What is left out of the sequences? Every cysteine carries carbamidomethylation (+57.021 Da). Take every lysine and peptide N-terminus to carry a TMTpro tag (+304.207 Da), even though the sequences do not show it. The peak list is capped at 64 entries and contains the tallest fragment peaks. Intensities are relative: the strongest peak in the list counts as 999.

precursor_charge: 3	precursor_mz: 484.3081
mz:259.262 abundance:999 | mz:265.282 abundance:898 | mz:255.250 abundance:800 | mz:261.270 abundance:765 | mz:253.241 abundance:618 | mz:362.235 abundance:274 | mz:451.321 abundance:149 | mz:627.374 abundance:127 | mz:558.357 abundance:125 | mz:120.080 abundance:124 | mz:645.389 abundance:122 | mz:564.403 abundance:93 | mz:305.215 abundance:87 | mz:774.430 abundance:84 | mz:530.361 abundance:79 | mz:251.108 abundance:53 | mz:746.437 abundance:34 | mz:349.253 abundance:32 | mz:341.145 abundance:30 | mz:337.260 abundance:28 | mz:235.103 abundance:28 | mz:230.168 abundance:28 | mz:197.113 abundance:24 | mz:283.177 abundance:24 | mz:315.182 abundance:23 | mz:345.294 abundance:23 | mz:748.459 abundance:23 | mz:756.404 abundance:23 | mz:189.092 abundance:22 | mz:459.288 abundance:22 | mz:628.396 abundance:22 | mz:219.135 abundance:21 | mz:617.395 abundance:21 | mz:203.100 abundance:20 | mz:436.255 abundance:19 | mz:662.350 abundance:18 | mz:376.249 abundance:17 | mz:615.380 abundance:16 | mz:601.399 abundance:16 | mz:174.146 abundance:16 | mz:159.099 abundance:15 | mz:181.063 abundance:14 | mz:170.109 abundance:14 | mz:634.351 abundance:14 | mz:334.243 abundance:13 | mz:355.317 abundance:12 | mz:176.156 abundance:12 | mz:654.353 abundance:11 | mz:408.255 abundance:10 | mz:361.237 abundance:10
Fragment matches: [(451.321, "y1"), (564.403, "y2"), (362.235, "b1"), (459.288, "b2"), (558.357, "b3"), (645.389, "b4"), (774.430, "b5"), (627.374, "b4-H2O"), (334.243, "a1"), (530.361, "a3"), (617.395, "a4"), (746.437, "a5"), (305.215, "whole tag")]
Ranking:
1) GPVSELLK: near certain
Elemental formula: C54[13C]14H117N11[15N]4O18 | Monoisotopic mass: 1449.9052 Da | Precursor error: -1.9 ppm | Matched intensity: 20% | Cleavages seen: 7 of 7 | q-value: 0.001 | Protein match: Cathepsin D (Ctsd, G3I4W7) | Location: 65-72 | Observed mass: 1449.902 Da | Order taken from the database: none

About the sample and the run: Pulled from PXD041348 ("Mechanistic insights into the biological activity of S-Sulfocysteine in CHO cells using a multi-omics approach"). The material is from Cricetulus griseus. The sample: run type: fraction series; strain: CHO-K1 GS; material: cells; extract: tryptic peptides, high pH reversed-phase fraction; fraction: fraction 3. The digest was prepared with trypsin. The measurements were made on timsTOF Pro.